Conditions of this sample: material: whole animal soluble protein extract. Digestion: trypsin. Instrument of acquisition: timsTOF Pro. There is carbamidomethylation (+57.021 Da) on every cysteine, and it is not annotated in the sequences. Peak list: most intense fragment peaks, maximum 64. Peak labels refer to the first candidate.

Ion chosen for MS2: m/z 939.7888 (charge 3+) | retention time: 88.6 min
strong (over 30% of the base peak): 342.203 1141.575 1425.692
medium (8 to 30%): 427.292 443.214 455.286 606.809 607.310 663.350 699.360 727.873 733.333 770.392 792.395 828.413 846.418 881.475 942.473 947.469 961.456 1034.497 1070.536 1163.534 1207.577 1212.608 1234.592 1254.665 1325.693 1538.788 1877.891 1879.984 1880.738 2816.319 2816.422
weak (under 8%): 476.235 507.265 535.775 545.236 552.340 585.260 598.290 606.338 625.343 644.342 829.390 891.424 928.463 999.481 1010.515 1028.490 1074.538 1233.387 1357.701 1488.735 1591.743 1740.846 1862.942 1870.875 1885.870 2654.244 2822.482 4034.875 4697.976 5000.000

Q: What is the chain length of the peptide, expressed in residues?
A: 25 residues long.

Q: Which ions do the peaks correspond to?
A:
  1141.575 b10
  1034.497 y9
  607.310 b11^2+i
  733.333 y6
  606.809 b11^2
  846.418 y7
  1325.693 b12
  727.873 b13^2
  1163.534 y10
  947.469 y8
  1212.608 b11
  1234.592 y11
  942.473 b8
  828.413 y7-18
  443.214 b4
  663.350 b12^2
  1070.536 b9
  792.395 b14^2
  535.775 b9^2
  2654.244 b24-17
  829.390 b7
  476.235 y4
  598.290 b11-17^2
  1870.875 b17

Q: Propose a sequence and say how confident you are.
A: AELEKEELQAALEEAESTLEQEEAK (prob. 99%)
Likely also present: IIDIPGFNEFQVGQFR [z=2] - b3 342.203, b4 455.286, y4 507.265, b5 552.340, y5 606.338, y12 1425.692